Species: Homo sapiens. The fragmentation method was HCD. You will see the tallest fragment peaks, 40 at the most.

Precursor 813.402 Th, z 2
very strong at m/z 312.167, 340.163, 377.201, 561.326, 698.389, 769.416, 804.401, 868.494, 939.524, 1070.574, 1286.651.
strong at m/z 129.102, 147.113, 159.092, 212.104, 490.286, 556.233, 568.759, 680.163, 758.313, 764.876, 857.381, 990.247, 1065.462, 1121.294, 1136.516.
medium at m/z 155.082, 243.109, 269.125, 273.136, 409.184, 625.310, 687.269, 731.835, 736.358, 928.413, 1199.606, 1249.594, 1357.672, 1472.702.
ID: PGGGASEMAVAHALTEK (almost certain, 99%)
Modifications: none
Molecular formula: C68H112N20O24S
Calculated mass: 1624.7879 Da
Bond coverage: 15 of 16
Protein: T-complex protein 1 subunit gamma (CCT3, P49368)
Labelled peaks: y1-H2O+ at 129.10 | y1+ at 147.11 | b2+ at 155.08 | b3+ at 212.10 | internal GGGA at 243.11 | b4+ at 269.13 | a5+ at 312.17 | b5+ at 340.16 | y3+ at 377.20 | b6-H2O+ at 409.18 | y4+ at 490.29 | b7+ at 556.23 | y5+ at 561.33 | b13++ at 568.76 | b14++ at 625.31 | b8+ at 687.27 | y6+ at 698.39 | y15++ at 736.36 | b9+ at 758.31 | y16++ at 764.88 | y7+ at 769.42 | parent-H2O++ at 804.40 | b10+ at 857.38 | y8+ at 868.49 | b11+ at 928.41 | y9+ at 939.52 | b12+ at 1065.46 | y10+ at 1070.57 | b13+ at 1136.52 | y11+ at 1199.61 | b14+ at 1249.59 | y12+ at 1286.65 | y13+ at 1357.67